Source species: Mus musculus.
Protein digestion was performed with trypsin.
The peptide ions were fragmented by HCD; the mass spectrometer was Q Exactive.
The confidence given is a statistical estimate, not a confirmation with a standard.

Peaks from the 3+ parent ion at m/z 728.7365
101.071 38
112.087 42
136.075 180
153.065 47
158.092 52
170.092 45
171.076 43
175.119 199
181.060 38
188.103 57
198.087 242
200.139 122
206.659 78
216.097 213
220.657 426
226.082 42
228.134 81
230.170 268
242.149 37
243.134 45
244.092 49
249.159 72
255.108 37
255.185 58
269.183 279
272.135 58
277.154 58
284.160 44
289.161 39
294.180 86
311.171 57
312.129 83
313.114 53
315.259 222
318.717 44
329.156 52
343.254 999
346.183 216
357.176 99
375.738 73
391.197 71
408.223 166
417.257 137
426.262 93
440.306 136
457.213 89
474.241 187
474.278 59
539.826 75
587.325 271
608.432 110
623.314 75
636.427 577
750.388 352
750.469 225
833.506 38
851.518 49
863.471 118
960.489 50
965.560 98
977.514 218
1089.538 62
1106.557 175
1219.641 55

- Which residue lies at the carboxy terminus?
  R, that is, arginine.

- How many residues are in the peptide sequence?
  Peptide length = 17 residues.

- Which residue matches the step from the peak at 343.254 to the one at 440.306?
  The spacing of 97.052 matches proline (P), whose residue mass is 97.053.

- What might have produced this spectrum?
  (tmt)-IPPVNTNLENLYLQGNR 0.99

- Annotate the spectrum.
  b1 at 343.254; b4 at 636.427; y6 at 750.388; y5 at 587.325; tag ion at 230.170; internal NT-H2O at 198.087; b5 at 750.469; a1 at 315.259; y8 at 977.514; y3 at 346.183; internal NT at 216.097; y1 at 175.119; y4 at 474.241; imm Y at 136.075; y9 at 1106.557; internal PPVN at 408.223; b2 at 440.306; internal NL-CO at 200.139; y7 at 863.471; a4 at 608.432; internal NLE at 357.176; b7 at 965.560; y4-NH3 at 457.213; internal PPV at 294.180; internal NL at 228.134; internal PPVNTN at 623.314; internal LY-CO at 249.159; internal NLY at 391.197; y9-NH3 at 1089.538; y2-NH3 at 272.135; internal LY at 277.154; internal NT-CO at 188.103; internal PVN at 311.171; y10 at 1219.641; y1-NH3 at 158.092; y3-NH3 at 329.156; y8-NH3 at 960.489; b6 at 851.518; internal EN at 244.092; internal LE at 243.134; imm R-NH3 at 112.087; internal EN-H2O at 226.082; y2 at 289.161; imm Q at 101.071; b6-H2O at 833.506; internal LQ at 242.149

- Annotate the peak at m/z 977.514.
  That peak, m/z 977.514, is y8: the last 8 residues (NLYLQGNR), charge 1+.

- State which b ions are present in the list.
  b1, b2, b4, b5, b6 and b7.